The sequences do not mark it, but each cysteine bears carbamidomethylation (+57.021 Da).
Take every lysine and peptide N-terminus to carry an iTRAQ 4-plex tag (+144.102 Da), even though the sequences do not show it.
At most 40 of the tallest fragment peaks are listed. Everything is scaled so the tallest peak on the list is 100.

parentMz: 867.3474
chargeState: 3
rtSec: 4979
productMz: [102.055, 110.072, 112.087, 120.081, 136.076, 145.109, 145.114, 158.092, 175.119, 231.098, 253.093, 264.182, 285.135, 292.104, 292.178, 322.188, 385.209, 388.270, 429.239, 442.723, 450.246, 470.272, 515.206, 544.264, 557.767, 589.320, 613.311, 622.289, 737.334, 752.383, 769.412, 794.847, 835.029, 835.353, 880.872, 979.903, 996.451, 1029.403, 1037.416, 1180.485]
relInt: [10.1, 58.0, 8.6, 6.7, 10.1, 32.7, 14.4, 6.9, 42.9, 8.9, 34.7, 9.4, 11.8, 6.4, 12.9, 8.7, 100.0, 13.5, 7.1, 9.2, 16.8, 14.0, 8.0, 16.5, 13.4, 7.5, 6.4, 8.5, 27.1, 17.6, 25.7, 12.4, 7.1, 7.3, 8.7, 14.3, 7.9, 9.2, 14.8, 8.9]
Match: FHDS(+79.97)EGDDTEETEDYRQFR
ID confidence: 99%
Other possibilities: none in contention
Mods: phosphorylation on S4
Molecular formula: C103[13C]3H151N29[15N]O45P
Calculated monoisotopic mass: 2599.0258 Da
Error: -2.1 ppm
Matched intensity: 87%
Cleavages seen: 13 of 18
Order not fixed by the main ion series: S4-E5, G6-D7, T9-E10, T12-E13, Y15-R16
Fragment annotation: {"102.055": "Imm-E", "110.072": "Imm-H", "112.087": "Imm-R-NH3", "120.081": "Imm-F", "136.076": "Imm-Y", "145.109": "tag ion", "158.092": "y1-NH3", "175.119": "y1", "231.098": "int(TE)", "253.093": "int(HD)", "264.182": "a1", "292.178": "b1", "322.188": "y2", "385.209": "y5 2+", "429.239": "b2", "442.723": "y6 2+", "450.246": "y3", "515.206": "b8-H3PO4 2+", "544.264": "b3", "557.767": "y8 2+", "589.320": "y4-NH3", "622.289": "y9 2+", "737.334": "y11 2+", "752.383": "y5-NH3", "769.412": "y5", "794.847": "y12 2+", "880.872": "y14 2+", "979.903": "y16-H3PO4 2+", "996.451": "y7-NH3", "1029.403": "b8-H3PO4", "1037.416": "y17-H3PO4 2+"}

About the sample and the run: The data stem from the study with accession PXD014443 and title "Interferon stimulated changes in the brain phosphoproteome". Species of origin: Mus musculus. Conditions of this sample: material: primary astrocytes; extract: singly phosphorylated peptides; fraction: 2. The sample was digested using trypsin. Measured on Q Exactive.